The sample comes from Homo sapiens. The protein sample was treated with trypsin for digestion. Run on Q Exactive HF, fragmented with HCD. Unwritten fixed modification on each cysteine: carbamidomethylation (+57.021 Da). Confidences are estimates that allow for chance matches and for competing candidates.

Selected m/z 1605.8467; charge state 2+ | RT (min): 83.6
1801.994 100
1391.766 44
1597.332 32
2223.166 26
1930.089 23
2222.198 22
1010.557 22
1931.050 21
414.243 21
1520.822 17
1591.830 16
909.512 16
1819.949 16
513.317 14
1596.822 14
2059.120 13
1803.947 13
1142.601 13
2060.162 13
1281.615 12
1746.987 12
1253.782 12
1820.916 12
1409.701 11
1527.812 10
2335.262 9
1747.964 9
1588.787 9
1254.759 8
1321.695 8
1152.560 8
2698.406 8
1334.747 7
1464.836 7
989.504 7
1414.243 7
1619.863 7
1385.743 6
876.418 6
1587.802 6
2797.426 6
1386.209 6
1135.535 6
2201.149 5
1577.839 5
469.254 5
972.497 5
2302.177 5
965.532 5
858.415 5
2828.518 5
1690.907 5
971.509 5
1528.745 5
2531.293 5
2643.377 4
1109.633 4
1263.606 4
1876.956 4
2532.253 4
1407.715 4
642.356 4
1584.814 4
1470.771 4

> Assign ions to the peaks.
414.243 -> y4; 513.317 -> y5; 642.356 -> y6; 858.415 -> b10-18; 876.418 -> b10; 909.512 -> y9; 965.532 -> y19(2+); 971.509 -> b11-18; 972.497 -> b11-17; 989.504 -> b11; 1010.557 -> y10; 1109.633 -> y11; 1135.535 -> b12-17; 1142.601 -> b23-18(2+); 1152.560 -> b12; 1263.606 -> b13-18; 1281.615 -> b13; 1321.695 -> y25(2+); 1334.747 -> y13; 1385.743 -> y27(2+); 1391.766 -> y14; 1409.701 -> b14; 1414.243 -> y28(2+); 1470.771 -> y29(2+); 1520.822 -> y15; 1527.812 -> y30(2+); 1591.830 -> y16; 1596.822 -> parent-18(2+); 1597.332 -> parent-17(2+); 1619.863 -> b16; 1690.907 -> b17; 1801.994 -> y18; 1819.949 -> b18; 1876.956 -> b19; 1930.089 -> y19; 2059.120 -> y20; 2201.149 -> b22; 2222.198 -> y21; 2302.177 -> b23; 2335.262 -> y22; 2698.406 -> b27; 2797.426 -> b28

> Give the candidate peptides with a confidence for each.
GVNIGGAGSYIYEKPLAEGPQVTGPIEVPAAR
Certainty: firm, 99%

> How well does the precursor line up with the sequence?
Theory gives m/z 1605.8433; the error is then +2.1 ppm.

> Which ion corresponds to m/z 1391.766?
m/z 1391.766 is identified as y14, representing the last 14 residues (GPQVTGPIEVPAAR), charge 1+.

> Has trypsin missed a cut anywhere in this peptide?
None present.